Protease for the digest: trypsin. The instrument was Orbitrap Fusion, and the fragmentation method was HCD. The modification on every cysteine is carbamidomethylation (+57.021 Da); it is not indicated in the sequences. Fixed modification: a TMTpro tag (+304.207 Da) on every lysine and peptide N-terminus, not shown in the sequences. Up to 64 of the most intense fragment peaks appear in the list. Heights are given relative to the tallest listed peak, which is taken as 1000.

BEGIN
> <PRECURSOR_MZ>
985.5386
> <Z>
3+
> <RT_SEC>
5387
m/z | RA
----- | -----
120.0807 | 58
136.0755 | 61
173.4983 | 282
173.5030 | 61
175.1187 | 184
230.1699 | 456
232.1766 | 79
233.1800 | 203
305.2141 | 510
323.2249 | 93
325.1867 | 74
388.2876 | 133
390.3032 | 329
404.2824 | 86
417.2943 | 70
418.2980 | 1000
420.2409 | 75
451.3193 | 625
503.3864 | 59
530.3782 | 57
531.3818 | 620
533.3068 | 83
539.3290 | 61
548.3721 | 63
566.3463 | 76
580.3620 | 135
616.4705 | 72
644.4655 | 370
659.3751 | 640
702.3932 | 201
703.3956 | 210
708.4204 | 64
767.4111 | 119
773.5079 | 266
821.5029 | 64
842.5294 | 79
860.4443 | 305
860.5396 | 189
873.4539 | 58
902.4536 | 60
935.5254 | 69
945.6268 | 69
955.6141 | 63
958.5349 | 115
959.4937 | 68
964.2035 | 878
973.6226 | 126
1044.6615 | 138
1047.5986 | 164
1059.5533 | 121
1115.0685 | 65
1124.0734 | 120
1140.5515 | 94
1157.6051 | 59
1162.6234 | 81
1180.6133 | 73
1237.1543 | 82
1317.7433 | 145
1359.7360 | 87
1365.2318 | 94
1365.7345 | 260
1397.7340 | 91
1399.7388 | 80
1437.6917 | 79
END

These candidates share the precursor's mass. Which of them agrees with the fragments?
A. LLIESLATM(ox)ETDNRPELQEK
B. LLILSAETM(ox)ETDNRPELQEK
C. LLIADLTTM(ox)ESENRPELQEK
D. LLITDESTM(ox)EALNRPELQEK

A, peptide LLIESLATM(ox)ETDNRPELQEK.

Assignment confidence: 99%
Annotation:
m/z 451.3193: y1
m/z 580.3620: y2
m/z 708.4204: y3
m/z 821.5029: y4
m/z 1047.5986: y6
m/z 1317.7433: y8
m/z 659.3751: y8++
m/z 767.4111: y10++
m/z 418.2980: b1
m/z 531.3818: b2
m/z 644.4655: b3
m/z 773.5079: b4
m/z 860.5396: b5
m/z 973.6226: b6
m/z 1044.6615: b7
m/z 842.5294: b5-H2O
m/z 955.6141: b6-H2O
m/z 390.3032: a1
m/z 503.3864: a2
m/z 616.4705: a3
m/z 945.6268: a6
m/z 964.2035: precursor-CH4SO+++
m/z 305.2141: cleaved tag